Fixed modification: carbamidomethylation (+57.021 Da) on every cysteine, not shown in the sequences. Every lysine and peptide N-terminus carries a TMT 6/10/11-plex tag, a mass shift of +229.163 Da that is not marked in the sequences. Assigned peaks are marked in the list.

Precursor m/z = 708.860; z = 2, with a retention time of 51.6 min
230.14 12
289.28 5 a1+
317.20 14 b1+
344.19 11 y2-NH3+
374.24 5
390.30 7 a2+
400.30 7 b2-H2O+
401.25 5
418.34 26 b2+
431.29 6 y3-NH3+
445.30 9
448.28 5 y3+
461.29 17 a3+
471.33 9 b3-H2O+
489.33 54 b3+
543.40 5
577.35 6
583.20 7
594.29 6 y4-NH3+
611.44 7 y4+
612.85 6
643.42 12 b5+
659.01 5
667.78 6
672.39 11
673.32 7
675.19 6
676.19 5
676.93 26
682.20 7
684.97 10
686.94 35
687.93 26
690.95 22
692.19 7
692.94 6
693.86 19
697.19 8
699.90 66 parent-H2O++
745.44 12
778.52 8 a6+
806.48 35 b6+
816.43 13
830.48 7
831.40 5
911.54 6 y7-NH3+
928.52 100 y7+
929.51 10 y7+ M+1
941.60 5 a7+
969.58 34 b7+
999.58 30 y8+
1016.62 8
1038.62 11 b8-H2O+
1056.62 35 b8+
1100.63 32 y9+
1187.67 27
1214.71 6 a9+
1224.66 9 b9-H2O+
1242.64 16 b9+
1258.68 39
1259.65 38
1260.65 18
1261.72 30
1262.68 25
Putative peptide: STAPGYYSWR (99%)
Molecular formula: C63[13C]4H94N15[15N]O18
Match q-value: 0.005
Protein: Caspase-3 (CASP3, P42574)
Location: 198-207
Protein's organism: Homo sapiens
Precursor neutral mass: 1415.705 Da
Specificity: one end was not made by the enzyme

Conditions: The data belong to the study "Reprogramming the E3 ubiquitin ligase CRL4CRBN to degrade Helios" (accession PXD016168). The sample material stems from Homo sapiens. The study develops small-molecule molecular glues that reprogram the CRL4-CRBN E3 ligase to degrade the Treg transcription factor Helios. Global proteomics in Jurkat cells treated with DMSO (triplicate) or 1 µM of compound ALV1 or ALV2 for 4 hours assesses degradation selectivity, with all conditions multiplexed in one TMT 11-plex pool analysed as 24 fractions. Conditions of this sample: run type: fraction series; strain: Jurkat; material: cells; health: T-cell acute lymphoblastic leukemia cell line; time: 4 hours; tmt channels: vehicle (DMSO) x3, ALV1 1 µM, ALV2 1 µM; fraction: 11. Peptides were produced with trypsin as the protease. For these measurements the instrument was Orbitrap Fusion Lumos and fragmentation was done by CID. The fragment scans are low resolution (about ±0.5 m/z).